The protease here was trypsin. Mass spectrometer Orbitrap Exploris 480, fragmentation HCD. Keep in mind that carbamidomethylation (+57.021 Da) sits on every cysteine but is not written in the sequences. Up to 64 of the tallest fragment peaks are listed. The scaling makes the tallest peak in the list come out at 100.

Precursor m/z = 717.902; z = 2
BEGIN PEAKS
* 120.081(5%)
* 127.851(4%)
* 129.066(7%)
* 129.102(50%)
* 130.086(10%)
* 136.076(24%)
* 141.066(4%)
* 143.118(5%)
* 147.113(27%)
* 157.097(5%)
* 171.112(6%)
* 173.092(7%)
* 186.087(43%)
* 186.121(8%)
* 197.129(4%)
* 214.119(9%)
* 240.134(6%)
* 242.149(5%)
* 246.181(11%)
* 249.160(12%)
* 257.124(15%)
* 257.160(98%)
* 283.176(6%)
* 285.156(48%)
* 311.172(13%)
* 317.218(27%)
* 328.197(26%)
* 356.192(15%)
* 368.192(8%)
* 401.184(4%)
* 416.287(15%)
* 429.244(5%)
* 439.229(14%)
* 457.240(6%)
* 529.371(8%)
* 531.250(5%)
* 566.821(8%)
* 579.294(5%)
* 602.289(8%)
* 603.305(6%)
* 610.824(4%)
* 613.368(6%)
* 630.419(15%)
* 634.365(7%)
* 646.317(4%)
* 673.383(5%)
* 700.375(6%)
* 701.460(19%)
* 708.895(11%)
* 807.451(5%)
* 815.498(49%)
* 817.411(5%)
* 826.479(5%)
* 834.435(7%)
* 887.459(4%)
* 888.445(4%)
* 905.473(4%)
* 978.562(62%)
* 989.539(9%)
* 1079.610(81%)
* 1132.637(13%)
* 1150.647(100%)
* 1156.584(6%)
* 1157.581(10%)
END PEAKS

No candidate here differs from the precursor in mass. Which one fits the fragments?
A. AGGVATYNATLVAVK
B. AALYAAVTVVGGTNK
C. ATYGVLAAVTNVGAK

Candidate A: AGGVATYNATLVAVK. The b and y ion matches total 16 for A, 1 for B and 2 for C.

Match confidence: very strong
Peak labels: 129.066 is b2 | 129.102 is y1-H2O | 130.086 is y1-NH3 | 136.076 is immonium Y | 143.118 is internal-VA-CO | 147.113 is y1 | 157.097 is internal-GV | 171.112 is internal-VA | 173.092 is internal-AT | 186.087 is b3 | 214.119 is internal-GGV | 246.181 is y2 | 257.160 is a4 | 285.156 is b4 | 317.218 is y3 | 328.197 is a5 | 356.192 is b5 | 416.287 is y4 | 429.244 is a6 | 439.229 is b6-H2O | 457.240 is b6 | 529.371 is y5 | 566.821 is y11-H2O²⁺ | 602.289 is b7-H2O | 630.419 is y6 | 673.383 is y14-H2O²⁺ | 701.460 is y7 | 708.895 is prec-H2O²⁺ | 815.498 is y8 | 978.562 is y9 | 1079.610 is y10 | 1132.637 is y11-H2O | 1150.647 is y11